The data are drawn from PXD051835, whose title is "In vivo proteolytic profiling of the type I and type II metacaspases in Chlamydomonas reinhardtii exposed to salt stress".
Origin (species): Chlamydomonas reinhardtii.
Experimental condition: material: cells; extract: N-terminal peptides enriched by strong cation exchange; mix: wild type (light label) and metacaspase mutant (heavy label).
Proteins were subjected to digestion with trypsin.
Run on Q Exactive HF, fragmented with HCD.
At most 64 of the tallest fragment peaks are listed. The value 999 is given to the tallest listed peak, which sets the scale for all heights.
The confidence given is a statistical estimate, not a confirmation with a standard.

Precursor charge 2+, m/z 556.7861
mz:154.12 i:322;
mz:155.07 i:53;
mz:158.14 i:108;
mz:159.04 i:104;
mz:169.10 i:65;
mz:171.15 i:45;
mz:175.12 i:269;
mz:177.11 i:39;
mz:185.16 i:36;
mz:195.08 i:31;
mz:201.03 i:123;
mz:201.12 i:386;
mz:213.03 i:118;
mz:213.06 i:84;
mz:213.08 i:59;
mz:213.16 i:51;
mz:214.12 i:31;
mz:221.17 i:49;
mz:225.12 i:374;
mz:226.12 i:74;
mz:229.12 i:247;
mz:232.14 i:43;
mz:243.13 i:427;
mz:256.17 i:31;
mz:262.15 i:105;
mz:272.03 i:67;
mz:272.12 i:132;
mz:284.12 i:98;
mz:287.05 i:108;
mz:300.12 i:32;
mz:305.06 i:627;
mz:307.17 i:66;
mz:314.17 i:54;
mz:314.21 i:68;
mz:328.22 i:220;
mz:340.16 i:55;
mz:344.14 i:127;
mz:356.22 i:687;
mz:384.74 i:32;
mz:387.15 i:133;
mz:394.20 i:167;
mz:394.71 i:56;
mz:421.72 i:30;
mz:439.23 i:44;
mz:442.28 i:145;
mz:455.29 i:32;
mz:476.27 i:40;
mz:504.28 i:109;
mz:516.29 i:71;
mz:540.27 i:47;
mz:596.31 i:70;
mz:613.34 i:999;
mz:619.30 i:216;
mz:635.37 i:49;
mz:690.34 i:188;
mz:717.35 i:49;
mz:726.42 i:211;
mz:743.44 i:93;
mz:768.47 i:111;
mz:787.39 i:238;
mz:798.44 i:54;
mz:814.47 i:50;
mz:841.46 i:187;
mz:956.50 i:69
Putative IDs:
- [Carbamyl]-DLDLPQNVR (fair, 80%)
Fragment matches: 613.34 [y5], 175.12 [y1], 726.42 [y6], 841.46 [y7], 387.15 [b3], 272.12 [b2], 159.04 [b1], 516.29 [y4], 596.31 [y5-NH3], 307.17 [y5++], 340.16 [int. PQN], 439.23 [int. PQNV]